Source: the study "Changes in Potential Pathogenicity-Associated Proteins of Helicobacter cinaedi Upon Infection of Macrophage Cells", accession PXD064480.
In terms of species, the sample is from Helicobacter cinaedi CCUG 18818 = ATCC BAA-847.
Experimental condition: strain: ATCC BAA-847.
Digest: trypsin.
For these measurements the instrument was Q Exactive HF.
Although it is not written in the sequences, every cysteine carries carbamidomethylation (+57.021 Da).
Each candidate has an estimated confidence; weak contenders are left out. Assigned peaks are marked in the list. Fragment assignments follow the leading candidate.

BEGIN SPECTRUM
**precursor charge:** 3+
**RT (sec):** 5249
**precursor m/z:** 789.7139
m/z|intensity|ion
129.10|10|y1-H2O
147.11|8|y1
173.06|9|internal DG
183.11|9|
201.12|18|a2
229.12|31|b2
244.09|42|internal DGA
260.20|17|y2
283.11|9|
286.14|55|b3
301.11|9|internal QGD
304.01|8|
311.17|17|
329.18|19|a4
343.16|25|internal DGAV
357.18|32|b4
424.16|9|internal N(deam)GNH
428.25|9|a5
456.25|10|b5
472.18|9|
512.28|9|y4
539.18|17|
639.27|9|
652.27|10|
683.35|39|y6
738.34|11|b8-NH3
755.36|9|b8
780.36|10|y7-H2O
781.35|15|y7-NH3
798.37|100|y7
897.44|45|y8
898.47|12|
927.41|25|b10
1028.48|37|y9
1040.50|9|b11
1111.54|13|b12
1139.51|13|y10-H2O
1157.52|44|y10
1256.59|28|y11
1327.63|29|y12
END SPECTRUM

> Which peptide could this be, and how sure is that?
IDGAVGNQGDIAVEMVN(deam)GNHDLK
Posterior probability: 95%

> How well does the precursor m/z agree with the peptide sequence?
Theory gives m/z 789.7130; the error is then +1.1 ppm.

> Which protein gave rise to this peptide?
Flagellin (flaA_1, A0AAI8MLL7), residues 311 to 333.